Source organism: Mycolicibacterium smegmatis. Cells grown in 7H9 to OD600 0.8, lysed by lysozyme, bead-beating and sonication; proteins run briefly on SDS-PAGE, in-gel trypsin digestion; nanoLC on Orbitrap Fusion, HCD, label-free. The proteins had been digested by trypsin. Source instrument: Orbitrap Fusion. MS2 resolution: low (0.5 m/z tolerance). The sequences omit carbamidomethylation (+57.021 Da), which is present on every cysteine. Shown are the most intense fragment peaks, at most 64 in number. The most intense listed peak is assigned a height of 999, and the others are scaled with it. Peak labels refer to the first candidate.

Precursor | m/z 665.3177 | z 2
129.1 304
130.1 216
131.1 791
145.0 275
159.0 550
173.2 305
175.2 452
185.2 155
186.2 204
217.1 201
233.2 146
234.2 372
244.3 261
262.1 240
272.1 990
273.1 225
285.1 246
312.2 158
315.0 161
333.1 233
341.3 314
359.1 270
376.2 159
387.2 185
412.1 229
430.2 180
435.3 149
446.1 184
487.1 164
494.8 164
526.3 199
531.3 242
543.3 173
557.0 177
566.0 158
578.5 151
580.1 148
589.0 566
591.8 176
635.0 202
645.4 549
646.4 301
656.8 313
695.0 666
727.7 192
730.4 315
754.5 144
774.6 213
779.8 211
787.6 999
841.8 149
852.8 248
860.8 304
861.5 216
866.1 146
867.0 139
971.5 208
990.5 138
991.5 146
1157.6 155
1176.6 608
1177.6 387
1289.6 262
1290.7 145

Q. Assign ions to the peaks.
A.
| m/z | ion |
|---|---|
| 175.2 | y_1 +R |
| 272.1 | y_2 +P |
| 387.2 | y_3 +D |
| 787.6 | y_7 |
| 971.5 | y_9 +AI |
| 1157.6 | y_11 +AD |
| 173.2 | b_2 +TA |
| 244.3 | b_3 +A |
| 359.1 | b_4 +D |
| 430.2 | b_5 +A |
| 341.3 | b_4-H2O |
| 412.1 | b_5-H2O |
| 145.0 | a_2 |
| 543.3 | y_5 or b_6 |
| 656.8 | prec-H2O++ |

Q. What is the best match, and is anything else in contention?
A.
  TAADAIEDGVDPR	0.99

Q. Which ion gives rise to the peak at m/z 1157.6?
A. m/z 1157.6 corresponds to y_11, i.e. the last 11 residues (ADAIEDGVDPR), charge 1+.

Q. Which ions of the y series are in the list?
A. y1, y2, y3, y7, y9 and y11.